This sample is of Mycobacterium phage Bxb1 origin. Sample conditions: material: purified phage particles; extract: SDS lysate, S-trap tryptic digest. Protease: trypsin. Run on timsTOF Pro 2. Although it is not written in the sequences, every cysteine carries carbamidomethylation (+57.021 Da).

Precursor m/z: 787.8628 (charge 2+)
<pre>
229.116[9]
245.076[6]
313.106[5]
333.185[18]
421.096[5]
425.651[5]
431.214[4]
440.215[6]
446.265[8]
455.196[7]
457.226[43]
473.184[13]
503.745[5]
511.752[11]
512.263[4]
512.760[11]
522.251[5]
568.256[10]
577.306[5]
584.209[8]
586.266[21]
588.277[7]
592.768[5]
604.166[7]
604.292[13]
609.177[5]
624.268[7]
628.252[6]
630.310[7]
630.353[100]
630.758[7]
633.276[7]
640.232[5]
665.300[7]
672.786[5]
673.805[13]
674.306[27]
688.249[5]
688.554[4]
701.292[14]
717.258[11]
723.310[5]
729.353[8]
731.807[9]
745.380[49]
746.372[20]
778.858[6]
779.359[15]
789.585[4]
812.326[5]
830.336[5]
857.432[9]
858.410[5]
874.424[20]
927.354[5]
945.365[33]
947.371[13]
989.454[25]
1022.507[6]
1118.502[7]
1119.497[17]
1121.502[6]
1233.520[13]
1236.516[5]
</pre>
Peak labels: y3 at 333.185, y4 at 446.265, y6 at 630.353, y7 at 745.380, y8 at 874.424, y9 at 989.454, y10 at 1118.502, y11 at 1233.520, y12++ at 673.805, b2 at 229.116, b4 at 457.226, b5 at 586.266, b6 at 701.292, b7 at 830.336, b8 at 945.365, y12-NH3++ at 665.300, b5-H2O at 568.256, b7-H2O at 812.326, b8-H2O at 927.354, prec-H2O++ at 778.858, prec-NH3++ at 779.359, DE internal at 245.076, DLDE internal at 473.184
ID: LDLDEDEDPSLGTR [0.99]
PTMs: none
Formula: C64H103N17O29
Monoisotopic mass: 1573.7108 Da
Error: +0.2 ppm
Backbone bonds with an ion: 9 of 13
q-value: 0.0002
From protein: Minor tail protein (23, Q9B098)
Neutral mass: 1573.711 Da
Order taken from the database: L1-D2, P9-S10, G12-R14